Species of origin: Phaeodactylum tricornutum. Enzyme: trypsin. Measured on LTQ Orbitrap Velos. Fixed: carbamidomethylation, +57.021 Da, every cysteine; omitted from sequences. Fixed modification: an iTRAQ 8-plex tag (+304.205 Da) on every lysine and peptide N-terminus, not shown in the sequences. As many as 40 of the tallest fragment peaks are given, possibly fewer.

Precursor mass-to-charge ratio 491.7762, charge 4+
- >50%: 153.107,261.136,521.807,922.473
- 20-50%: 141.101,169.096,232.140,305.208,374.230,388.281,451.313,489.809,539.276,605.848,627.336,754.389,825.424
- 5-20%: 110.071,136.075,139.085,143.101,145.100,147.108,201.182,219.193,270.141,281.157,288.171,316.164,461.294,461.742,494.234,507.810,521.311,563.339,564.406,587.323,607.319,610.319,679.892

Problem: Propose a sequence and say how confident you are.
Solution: SM[+15.9949]AKPAFLFDGR
ID confidence: 99%

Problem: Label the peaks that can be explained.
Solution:
| m/z | ion |
|---|---|
| 232.140 | y2 |
| 316.164 | internal PAF |
| 461.742 | y8(2+) |
| 494.234 | y4 |
| 521.807 | b4(2+) |
| 539.276 | b2 |
| 605.848 | b6(2+) |
| 607.319 | y5 |
| 610.319 | b3 |
| 754.389 | y6 |
| 825.424 | y7 |
| 922.473 | y8 |

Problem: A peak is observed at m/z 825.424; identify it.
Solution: At m/z 825.424 the ion is y7, which denotes the last 7 residues (AFLFDGR), charge 1+.

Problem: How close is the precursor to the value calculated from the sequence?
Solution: theoretical_mz=491.7775; error=-2.7 ppm.

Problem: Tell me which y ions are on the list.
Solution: y2, y4, y5, y6, y7 and y8.